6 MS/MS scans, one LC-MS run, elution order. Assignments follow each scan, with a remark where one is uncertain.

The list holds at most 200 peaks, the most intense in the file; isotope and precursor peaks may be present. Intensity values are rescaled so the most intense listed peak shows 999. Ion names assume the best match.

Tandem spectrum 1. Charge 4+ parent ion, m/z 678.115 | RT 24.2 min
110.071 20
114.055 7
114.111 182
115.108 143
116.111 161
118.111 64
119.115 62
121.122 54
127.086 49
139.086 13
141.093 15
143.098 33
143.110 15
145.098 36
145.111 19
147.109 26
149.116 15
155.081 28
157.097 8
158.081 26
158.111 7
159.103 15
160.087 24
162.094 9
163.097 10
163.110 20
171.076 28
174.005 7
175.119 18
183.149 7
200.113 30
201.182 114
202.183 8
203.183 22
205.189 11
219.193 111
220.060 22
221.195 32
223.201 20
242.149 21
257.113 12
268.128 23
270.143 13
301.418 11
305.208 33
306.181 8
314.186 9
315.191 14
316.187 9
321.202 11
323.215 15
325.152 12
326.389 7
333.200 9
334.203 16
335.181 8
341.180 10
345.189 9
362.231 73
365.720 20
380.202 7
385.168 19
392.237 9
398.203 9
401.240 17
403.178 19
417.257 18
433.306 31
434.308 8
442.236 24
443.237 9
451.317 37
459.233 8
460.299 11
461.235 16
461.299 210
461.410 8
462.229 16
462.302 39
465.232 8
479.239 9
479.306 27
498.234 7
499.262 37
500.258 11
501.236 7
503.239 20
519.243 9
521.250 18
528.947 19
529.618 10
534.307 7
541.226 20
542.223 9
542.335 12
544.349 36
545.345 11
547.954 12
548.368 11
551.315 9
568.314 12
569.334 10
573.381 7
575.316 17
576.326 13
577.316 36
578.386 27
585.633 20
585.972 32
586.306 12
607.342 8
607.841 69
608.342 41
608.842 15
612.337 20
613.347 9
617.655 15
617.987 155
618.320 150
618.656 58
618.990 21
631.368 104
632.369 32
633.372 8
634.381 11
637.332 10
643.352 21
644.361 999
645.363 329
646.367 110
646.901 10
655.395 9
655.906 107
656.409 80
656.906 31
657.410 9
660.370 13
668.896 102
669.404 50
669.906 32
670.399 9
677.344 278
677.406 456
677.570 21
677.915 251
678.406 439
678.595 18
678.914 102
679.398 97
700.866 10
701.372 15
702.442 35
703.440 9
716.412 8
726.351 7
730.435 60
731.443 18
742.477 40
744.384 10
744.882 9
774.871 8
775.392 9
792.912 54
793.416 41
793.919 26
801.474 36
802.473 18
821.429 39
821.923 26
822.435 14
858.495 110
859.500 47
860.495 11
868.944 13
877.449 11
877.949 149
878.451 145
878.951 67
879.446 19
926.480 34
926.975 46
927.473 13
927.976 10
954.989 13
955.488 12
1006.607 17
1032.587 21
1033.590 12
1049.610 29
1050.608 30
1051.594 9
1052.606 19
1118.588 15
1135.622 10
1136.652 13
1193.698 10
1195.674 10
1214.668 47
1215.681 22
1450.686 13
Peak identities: 114.111 reporter ion, 115.108 reporter ion, 116.111 reporter ion, 118.111 reporter ion, 119.115 reporter ion, 121.122 reporter ion, 175.119 y(1), 268.128 GPP[+15.9949] internal, 270.143 VP[+15.9949]G internal, 325.152 GPP[+15.9949]G internal, 341.180 P[+15.9949]GVA internal, 345.189 y(3), 362.231 b(1), 398.203 P[+15.9949]GVAG internal, 433.306 a(2), 434.308 a(2) 13C, 442.236 y(4), 443.237 y(4) 13C, 461.299 b(2), 462.302 b(2) 13C, 499.262 y(5), 528.947 y(13) 3+, 541.226 P[+15.9949]GPSGE internal, 547.954 y(14) 3+, 551.315 y(8) 2+, 585.633 y(15) 3+, 585.972 y(15) 3+ 13C, 586.306 y(15) 3+ 13C2, 607.841 y(9) 2+, 608.342 y(9) 2+ 13C, 608.842 y(9) 2+ 13C2, 617.987 y(16) 3+, 618.320 y(16) 3+ 13C, 618.656 y(16) 3+ 13C2, 618.990 y(16) 3+ 13C3, 631.368 b(4), 632.369 b(4) 13C, 633.372 b(4) 13C2, 700.866 y(11) 2+, 701.372 y(11) 2+ 13C, 702.442 a(5), 703.440 a(5) 13C, 730.435 b(5), 731.443 b(5) 13C, 744.384 y(12) 2+, 744.882 y(12) 2+ 13C, 792.912 y(13) 2+, 793.416 y(13) 2+ 13C, 793.919 y(13) 2+ 13C2, 801.474 b(6), 802.473 b(6) 13C, 821.429 y(14) 2+, 858.495 b(7), 859.500 b(7) 13C, 860.495 b(7) 13C2, 868.944 y(15)-H2O 2+, 877.949 y(15) 2+, 878.451 y(15) 2+ 13C, 878.951 y(15) 2+ 13C2, 879.446 y(15) 2+ 13C3, 926.480 y(16) 2+, 926.975 y(16) 2+ 13C, 927.473 y(16) 2+ 13C2, 927.976 y(16) 2+ 13C3, 954.989 y(17) 2+, 955.488 y(17) 2+ 13C, 1214.668 y(9), 1215.681 y(9) 13C
Call: [+304.2054]-GVP[+15.9949]GVAGPP[+15.9949]GPSGEP[+15.9949]GP[+15.9949]K[+304.2054]GPP[+15.9949]GR (confidence 0.65); alternatively something else (confidence 0.35)

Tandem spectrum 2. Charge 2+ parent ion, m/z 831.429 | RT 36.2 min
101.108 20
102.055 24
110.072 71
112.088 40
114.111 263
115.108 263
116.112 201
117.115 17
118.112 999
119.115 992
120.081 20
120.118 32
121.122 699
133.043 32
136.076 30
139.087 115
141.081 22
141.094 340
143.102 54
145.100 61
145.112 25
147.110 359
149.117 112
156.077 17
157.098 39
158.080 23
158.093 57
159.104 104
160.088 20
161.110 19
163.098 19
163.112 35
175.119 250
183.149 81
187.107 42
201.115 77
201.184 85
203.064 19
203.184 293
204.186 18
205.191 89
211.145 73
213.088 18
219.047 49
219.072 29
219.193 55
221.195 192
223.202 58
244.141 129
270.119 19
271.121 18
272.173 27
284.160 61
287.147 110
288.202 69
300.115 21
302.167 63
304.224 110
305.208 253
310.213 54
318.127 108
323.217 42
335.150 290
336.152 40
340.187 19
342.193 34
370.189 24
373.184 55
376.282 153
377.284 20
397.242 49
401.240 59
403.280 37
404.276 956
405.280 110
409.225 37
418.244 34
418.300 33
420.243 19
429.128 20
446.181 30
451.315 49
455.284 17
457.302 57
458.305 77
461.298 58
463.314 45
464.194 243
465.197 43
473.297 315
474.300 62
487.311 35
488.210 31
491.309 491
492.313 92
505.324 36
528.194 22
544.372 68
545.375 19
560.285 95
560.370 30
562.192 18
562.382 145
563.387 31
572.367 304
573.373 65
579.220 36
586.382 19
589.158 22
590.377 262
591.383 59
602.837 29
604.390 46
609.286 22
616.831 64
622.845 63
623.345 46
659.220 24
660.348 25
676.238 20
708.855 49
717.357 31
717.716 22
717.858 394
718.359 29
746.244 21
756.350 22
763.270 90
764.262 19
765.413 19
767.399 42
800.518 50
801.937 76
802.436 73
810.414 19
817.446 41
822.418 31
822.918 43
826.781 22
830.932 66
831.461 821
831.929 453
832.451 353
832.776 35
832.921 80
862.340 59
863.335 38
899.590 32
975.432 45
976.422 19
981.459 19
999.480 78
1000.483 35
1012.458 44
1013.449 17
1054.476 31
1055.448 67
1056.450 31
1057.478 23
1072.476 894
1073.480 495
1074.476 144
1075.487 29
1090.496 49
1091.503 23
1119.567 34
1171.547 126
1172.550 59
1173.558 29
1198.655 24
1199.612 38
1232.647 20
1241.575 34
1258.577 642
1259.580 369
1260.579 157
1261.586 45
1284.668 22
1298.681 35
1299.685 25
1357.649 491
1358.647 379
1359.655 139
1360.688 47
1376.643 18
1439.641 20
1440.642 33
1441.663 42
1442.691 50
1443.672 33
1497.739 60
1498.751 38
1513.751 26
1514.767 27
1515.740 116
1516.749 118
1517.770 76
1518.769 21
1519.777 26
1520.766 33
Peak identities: 102.055 imm(E), 112.088 imm(R-NH3), 114.111 reporter ion, 115.108 reporter ion, 116.112 reporter ion, 117.115 reporter ion, 118.112 reporter ion, 119.115 reporter ion, 120.118 reporter ion, 121.122 reporter ion, 133.043 imm(C(cam)), 158.093 y(1)-NH3, 175.119 y(1), 183.149 PI-CO internal, 187.107 SV internal, 211.145 PI internal, 284.160 SVP internal, 310.213 VPI internal, 318.127 y(2)-NH3, 335.150 y(2), 336.152 y(2) 13C, 376.282 a(1), 377.284 a(1) 13C, 404.276 b(1), 405.280 b(1) 13C, 429.128 S[-18.0106]DDE internal, 446.181 y(3)-H2O, 463.314 a(2), 464.194 y(3), 465.197 y(3) 13C, 473.297 b(2)-H2O, 474.300 b(2)-H2O 13C, 488.210 y(8) 2+, 491.309 b(2), 492.313 b(2) 13C, 562.192 y(4)-NH3, 562.382 a(3), 563.387 a(3) 13C, 572.367 b(3)-H2O, 573.373 b(3)-H2O 13C, 579.220 y(4), 590.377 b(3), 591.383 b(3) 13C, 609.286 PIVS[-18.0106]DD internal, 676.238 y(5)-H2O, 746.244 y(6)-NH3, 763.270 y(6), 800.518 b(5), 822.418 precursor-H2O 2+, 822.918 precursor-NH3 2+, 862.340 y(7), 899.590 b(6), 975.432 y(8), 1054.476 y(9)-H2O, 1055.448 y(9)-NH3, 1056.450 y(9)-NH3 13C, 1072.476 y(9), 1073.480 y(9) 13C, 1074.476 y(9) 13C2, 1075.487 y(9) 13C3, 1171.547 y(10), 1172.550 y(10) 13C, 1173.558 y(10) 13C2, 1198.655 b(9), 1258.577 y(11), 1259.580 y(11) 13C, 1260.579 y(11) 13C2, 1261.586 y(11) 13C3
Call: [+304.2054]-VSVPIVS[-18.0106]DDEC[+57.0215]R (confidence 0.55); alternatively [+304.2054]-VSVPIVSD[-18.0106]DEC[+57.0215]R (confidence 0.30)

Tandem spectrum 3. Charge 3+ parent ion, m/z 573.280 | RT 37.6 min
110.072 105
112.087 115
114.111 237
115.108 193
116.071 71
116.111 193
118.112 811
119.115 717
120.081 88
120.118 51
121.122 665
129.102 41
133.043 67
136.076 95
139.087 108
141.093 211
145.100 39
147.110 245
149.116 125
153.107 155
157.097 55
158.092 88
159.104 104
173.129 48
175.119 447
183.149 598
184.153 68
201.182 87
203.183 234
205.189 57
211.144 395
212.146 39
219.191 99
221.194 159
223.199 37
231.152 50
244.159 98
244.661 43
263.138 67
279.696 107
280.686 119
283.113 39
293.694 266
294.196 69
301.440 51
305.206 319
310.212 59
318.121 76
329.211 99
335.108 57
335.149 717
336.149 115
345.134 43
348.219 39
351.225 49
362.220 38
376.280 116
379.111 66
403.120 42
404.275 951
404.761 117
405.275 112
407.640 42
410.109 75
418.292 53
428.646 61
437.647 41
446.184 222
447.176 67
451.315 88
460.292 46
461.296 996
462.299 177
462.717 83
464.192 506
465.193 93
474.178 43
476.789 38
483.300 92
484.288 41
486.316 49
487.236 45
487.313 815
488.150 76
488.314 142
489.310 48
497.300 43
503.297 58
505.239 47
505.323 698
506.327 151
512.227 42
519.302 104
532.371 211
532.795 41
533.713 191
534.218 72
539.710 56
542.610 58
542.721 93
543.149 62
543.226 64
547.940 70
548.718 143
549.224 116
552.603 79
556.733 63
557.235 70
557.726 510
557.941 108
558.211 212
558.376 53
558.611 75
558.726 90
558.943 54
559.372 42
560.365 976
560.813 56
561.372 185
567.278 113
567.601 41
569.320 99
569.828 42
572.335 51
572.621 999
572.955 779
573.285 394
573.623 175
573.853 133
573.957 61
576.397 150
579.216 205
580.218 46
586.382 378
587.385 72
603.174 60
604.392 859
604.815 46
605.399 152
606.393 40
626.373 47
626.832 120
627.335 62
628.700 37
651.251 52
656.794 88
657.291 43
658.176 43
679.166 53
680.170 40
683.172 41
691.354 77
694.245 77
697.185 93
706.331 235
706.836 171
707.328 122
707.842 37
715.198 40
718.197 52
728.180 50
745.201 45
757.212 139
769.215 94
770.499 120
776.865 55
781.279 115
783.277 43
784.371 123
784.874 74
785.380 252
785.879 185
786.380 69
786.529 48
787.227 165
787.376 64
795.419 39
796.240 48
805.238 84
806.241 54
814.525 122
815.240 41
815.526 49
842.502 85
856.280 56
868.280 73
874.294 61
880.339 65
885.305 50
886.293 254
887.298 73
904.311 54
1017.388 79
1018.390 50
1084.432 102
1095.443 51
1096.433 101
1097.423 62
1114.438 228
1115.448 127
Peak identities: 112.087 imm(R-NH3), 114.111 reporter ion, 115.108 reporter ion, 116.111 reporter ion, 118.112 reporter ion, 119.115 reporter ion, 120.118 reporter ion, 121.122 reporter ion, 133.043 imm(C(cam)), 158.092 y(1)-NH3, 175.119 y(1), 183.149 PI-CO internal, 184.153 PI-CO internal 13C, 211.144 PI internal, 212.146 PI internal 13C, 310.212 VPI internal, 318.121 y(2)-NH3, 335.149 y(2), 376.280 a(1), 403.120 y(6) 2+, 404.275 b(1), 405.275 b(1) 13C, 446.184 y(3)-H2O, 464.192 y(3), 465.193 y(3) 13C, 487.313 b(2)-H2O, 488.314 b(2)-H2O 13C, 505.323 b(2), 506.327 b(2) 13C, 548.718 y(9)-H2O 2+, 549.224 y(9)-H2O 2+ 13C, 557.726 y(9) 2+, 567.278 precursor-H2O 3+, 567.601 precursor-NH3 3+, 573.285 precursor 3+, 573.623 precursor 3+ 13C, 573.957 precursor 3+ 13C2, 576.397 a(3), 579.216 y(4), 580.218 y(4) 13C, 586.382 b(3)-H2O, 587.385 b(3)-H2O 13C, 604.392 b(3), 605.399 b(3) 13C, 651.251 PIVSD[+23.9581]D internal, 718.197 y(5), 787.227 y(6)-H2O, 805.238 y(6), 806.241 y(6) 13C, 814.525 b(5), 815.526 b(5) 13C, 886.293 y(7)-H2O, 887.298 y(7)-H2O 13C, 904.311 y(7), 1017.388 y(8), 1018.390 y(8) 13C, 1096.433 y(9)-H2O, 1097.423 y(9)-NH3, 1114.438 y(9), 1115.448 y(9) 13C
Call: [+304.2054]-VTVPIVSDDEC[+57.0215]R + an aluminium ion in place of three protons (+23.958 Da) (site open) (confidence 0.90)

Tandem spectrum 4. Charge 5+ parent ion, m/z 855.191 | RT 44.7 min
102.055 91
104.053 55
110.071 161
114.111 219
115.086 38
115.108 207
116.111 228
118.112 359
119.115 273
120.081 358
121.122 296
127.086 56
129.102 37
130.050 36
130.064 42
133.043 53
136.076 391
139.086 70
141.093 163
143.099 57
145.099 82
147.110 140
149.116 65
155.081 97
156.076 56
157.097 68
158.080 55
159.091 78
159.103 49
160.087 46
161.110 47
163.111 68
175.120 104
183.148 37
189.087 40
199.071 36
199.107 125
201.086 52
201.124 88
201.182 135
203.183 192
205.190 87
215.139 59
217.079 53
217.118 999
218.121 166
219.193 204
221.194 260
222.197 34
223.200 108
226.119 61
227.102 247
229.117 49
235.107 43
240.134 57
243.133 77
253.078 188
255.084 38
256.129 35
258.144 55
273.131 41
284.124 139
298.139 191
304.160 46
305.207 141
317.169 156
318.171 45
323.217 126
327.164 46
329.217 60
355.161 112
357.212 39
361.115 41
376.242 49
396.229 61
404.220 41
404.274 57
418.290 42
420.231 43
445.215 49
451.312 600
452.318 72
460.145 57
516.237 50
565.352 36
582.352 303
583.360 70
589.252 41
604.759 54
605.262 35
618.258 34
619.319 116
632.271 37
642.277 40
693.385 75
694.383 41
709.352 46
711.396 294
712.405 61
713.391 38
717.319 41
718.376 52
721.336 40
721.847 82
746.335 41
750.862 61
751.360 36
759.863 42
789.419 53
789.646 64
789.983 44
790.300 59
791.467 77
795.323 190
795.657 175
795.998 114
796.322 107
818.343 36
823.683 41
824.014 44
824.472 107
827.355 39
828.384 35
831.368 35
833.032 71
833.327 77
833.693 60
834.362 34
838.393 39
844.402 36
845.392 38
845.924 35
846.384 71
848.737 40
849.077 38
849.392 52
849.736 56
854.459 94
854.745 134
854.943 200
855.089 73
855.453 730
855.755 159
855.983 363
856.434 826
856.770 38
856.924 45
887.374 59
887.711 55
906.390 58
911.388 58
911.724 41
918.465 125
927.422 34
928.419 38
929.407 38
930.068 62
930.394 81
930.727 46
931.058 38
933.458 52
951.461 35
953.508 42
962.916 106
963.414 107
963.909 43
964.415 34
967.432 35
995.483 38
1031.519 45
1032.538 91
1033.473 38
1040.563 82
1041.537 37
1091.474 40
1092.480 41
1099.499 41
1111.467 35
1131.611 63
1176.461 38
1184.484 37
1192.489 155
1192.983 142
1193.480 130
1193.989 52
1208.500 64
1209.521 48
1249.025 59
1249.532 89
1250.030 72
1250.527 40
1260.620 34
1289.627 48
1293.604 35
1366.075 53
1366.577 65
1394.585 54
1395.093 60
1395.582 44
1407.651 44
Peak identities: 102.055 imm(E), 104.053 imm(M), 110.071 imm(H), 114.111 reporter ion, 115.108 reporter ion, 116.111 reporter ion, 118.112 reporter ion, 119.115 reporter ion, 121.122 reporter ion, 133.043 imm(C(cam)), 136.076 imm(Y), 159.091 imm(W), 226.119 AGP internal, 284.124 GPE internal, 298.139 PEA internal, 355.161 AGPE internal, 420.231 b(1), 451.312 y(1), 452.318 y(1) 13C, 460.145 PC[+57.0215]SD internal, 582.352 y(2), 583.360 y(2) 13C, 642.277 b(14) 3+, 693.385 y(3)-H2O, 694.383 y(3)-H2O 13C, 711.396 y(3), 712.405 y(3) 13C, 795.323 b(18) 3+, 795.657 b(18) 3+ 13C, 795.998 b(18) 3+ 13C2, 824.472 y(4), 833.032 b(19) 3+, 887.374 b(20) 3+, 887.711 b(20) 3+ 13C, 930.068 b(22) 3+, 930.394 b(22) 3+ 13C, 930.727 b(22) 3+ 13C2, 931.058 b(22) 3+ 13C3, 953.508 y(5), 962.916 b(14) 2+, 963.414 b(14) 2+ 13C, 963.909 b(14) 2+ 13C2, 964.415 b(14) 2+ 13C3, 1040.563 y(6), 1091.474 b(16) 2+, 1192.489 b(18) 2+, 1192.983 b(18) 2+ 13C, 1193.480 b(18) 2+ 13C2, 1193.989 b(18) 2+ 13C3, 1249.025 b(19) 2+, 1249.532 b(19) 2+ 13C, 1250.030 b(19) 2+ 13C2, 1250.527 b(19) 2+ 13C3, 1366.075 b(21) 2+, 1366.577 b(21) 2+ 13C, 1394.585 b(22) 2+, 1395.093 b(22) 2+ 13C
Call: [+304.2054]-N[+0.9840]WGHHWNENGASDNPC[+57.0215]SDIYAGPEAFSEIEMK[+304.2054] (confidence 0.40); alternatively [+304.2054]-NWGHHWNEN[+0.9840]GASDNPC[+57.0215]SDIYAGPEAFSEIEMK[+304.2054] (confidence 0.35); alternatively [+304.2054]-NWGHHWN[+0.9840]ENGASDNPC[+57.0215]SDIYAGPEAFSEIEMK[+304.2054] (confidence 0.05); alternatively [+304.2054]-NWGHHWNENGASDN[+0.9840]PC[+57.0215]SDIYAGPEAFSEIEMK[+304.2054] (confidence 0.05)

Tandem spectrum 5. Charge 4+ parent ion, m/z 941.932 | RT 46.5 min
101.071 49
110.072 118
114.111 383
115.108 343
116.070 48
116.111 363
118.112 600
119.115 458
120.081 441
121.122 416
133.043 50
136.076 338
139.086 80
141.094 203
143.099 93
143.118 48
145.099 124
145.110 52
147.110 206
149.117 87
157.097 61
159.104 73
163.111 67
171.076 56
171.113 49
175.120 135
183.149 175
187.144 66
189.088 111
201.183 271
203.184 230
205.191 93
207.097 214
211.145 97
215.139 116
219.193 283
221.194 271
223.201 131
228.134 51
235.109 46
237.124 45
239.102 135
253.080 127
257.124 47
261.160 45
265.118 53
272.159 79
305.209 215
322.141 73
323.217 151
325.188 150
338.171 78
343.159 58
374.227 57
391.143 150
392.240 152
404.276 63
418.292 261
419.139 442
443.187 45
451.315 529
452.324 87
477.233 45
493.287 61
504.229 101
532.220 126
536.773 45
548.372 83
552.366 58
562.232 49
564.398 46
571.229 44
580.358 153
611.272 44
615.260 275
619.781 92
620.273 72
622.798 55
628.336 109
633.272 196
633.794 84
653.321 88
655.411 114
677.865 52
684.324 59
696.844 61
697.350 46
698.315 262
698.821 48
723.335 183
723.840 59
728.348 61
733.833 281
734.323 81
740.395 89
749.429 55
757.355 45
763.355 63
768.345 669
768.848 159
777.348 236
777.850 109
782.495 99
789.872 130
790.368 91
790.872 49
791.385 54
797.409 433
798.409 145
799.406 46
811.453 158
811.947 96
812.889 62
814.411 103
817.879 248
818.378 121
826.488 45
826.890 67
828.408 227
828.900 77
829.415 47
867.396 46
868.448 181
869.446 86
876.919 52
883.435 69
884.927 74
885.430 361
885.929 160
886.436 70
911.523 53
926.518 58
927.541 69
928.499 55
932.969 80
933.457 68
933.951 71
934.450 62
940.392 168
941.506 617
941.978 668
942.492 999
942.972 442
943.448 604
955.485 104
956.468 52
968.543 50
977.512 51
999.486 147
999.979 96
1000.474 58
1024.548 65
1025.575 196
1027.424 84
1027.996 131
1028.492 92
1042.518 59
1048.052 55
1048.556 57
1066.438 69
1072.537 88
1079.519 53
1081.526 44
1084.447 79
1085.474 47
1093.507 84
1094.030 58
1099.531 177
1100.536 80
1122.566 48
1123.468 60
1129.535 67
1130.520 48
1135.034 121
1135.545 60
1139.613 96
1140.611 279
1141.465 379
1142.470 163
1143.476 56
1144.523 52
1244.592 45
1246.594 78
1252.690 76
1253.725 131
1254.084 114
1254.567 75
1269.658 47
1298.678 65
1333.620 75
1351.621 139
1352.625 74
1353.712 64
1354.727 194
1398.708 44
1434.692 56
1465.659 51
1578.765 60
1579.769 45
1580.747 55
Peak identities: 114.111 reporter ion, 115.108 reporter ion, 116.111 reporter ion, 118.112 reporter ion, 119.115 reporter ion, 121.122 reporter ion, 133.043 imm(C(cam)), 136.076 imm(Y), 272.159 GIT internal, 305.209 whole tag, 322.141 TYG internal, 325.188 PLN internal, 392.240 b(1), 451.315 y(1), 493.287 b(2), 580.358 y(2), 653.321 b(3), 740.395 y(3), 768.345 b(4), 797.409 y(4), 798.409 y(4) 13C, 799.406 y(4) 13C2, 868.448 y(5), 869.446 y(5) 13C, 955.485 y(6), 1027.424 b(7), 1042.518 y(7), 1066.438 b(8)-H2O, 1081.526 y(8)-H2O, 1084.447 b(8), 1085.474 y(18)-NH3 2+, 1099.531 y(8), 1100.536 y(8) 13C, 1123.468 b(9)-H2O, 1141.465 b(9), 1142.470 b(9) 13C, 1143.476 b(9) 13C2, 1246.594 y(9), 1333.620 y(10), 1351.621 b(11), 1352.625 b(11) 13C, 1434.692 y(11), 1465.659 b(12)
Call: [+304.2054]-STC[+57.0215]N[+0.9840]GDSGGPLNLNGM[+15.9949]TYGITSFGSSAGC[+57.0215]EK[+304.2054] (confidence 0.95); alternatively [+304.2054]-STC[+57.0215]N[+0.9840]GDSGGP[+15.9949]LNLNGMTYGITSFGSSAGC[+57.0215]EK[+304.2054] (confidence 0.05)
PTMs: an iTRAQ 8-plex tag on the N-terminus, carbamidomethylation on C3, deamidation on N4, oxidation on M16, carbamidomethylation on C29 and an iTRAQ 8-plex tag on K31 | Elemental formula: C141[13C]14H246N42[15N]2O58S3 | Monoisotopic mass: 3763.7225 Da

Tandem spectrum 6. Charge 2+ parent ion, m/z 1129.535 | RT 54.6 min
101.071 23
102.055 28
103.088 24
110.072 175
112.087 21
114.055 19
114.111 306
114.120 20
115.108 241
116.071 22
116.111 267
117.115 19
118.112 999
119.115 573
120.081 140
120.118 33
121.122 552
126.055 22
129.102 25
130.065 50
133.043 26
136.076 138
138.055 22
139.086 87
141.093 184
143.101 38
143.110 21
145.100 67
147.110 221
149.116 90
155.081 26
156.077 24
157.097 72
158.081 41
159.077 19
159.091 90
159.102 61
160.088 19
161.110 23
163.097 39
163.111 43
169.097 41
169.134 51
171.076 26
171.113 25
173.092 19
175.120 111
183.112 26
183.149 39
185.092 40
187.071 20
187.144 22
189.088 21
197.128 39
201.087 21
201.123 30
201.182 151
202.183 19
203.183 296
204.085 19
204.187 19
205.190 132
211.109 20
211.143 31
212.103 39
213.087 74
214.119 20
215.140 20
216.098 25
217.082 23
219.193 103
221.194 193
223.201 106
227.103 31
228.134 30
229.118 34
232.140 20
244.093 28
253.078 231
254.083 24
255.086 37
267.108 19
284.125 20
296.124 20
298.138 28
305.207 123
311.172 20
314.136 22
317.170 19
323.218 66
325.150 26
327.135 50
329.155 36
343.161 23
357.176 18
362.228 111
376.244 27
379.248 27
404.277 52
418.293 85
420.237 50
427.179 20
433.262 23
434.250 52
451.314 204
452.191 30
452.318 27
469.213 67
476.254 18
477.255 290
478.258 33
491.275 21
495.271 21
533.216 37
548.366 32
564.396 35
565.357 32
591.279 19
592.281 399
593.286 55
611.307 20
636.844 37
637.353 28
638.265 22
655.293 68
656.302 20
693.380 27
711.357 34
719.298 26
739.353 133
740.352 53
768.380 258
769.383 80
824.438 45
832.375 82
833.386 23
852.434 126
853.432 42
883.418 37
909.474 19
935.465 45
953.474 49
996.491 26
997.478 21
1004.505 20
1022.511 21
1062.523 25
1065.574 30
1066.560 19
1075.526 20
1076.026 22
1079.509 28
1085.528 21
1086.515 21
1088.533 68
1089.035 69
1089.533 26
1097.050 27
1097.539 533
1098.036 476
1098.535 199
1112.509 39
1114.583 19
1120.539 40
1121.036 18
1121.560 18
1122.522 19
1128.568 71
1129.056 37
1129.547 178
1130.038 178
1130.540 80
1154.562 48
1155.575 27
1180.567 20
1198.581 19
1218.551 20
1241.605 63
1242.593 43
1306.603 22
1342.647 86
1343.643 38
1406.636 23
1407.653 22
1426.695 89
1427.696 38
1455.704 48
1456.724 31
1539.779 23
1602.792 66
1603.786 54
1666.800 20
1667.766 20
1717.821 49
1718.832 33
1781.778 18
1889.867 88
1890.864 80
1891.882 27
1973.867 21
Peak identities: 112.087 imm(R-NH3), 114.111 reporter ion, 114.120 reporter ion, 115.108 reporter ion, 116.111 reporter ion, 117.115 reporter ion, 118.112 reporter ion, 119.115 reporter ion, 120.118 reporter ion, 121.122 reporter ion, 159.091 imm(W), 175.120 y(1), 232.140 y(2), 329.155 y(3), 362.228 b(1), 469.213 y(5)-CH4SO, 477.255 b(2), 478.258 b(2) 13C, 533.216 y(5), 592.281 b(3), 593.286 b(3) 13C, 655.293 y(6)-CH4SO, 711.357 a(4), 719.298 y(6), 739.353 b(4), 740.352 b(4) 13C, 768.380 y(7)-CH4SO, 769.383 y(7)-CH4SO 13C, 824.438 a(5), 832.375 y(7), 833.386 y(7) 13C, 852.434 b(5), 853.432 b(5) 13C, 935.465 b(6)-H2O, 953.474 b(6), 996.491 y(9)-CH4SO, 1022.511 b(7)-H2O, 1079.509 b(8)-H2O, 1097.539 b(8), 1098.535 b(8) 13C, 1120.539 precursor-H2O 2+, 1121.036 precursor-H2O 2+ 13C, 1180.567 b(9)-H2O, 1198.581 b(9), 1218.551 y(11), 1406.636 y(13), 1426.695 b(11), 1427.696 b(11) 13C, 1539.779 b(12), 1602.792 y(15)-CH4SO, 1603.786 y(15)-CH4SO 13C, 1666.800 y(15), 1717.821 y(16)-CH4SO, 1718.832 y(16)-CH4SO 13C, 1781.778 y(16)
Call: [+304.2054]-GDDFLTSGTLDLWGM[+15.9949]N[-17.0265]GR (confidence 0.70); alternatively something else (confidence 0.30)

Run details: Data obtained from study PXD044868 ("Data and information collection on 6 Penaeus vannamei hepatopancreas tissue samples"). Sample: Penaeus vannamei. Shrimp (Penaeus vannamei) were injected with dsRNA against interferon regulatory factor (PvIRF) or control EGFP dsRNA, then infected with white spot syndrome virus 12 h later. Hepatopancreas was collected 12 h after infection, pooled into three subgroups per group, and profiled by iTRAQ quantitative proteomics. Experimental condition: material: hepatopancreas; treatment: white spot syndrome virus infection; time: 12 h post infection. For digestion, trypsin was used. Acquired on Q Exactive HF.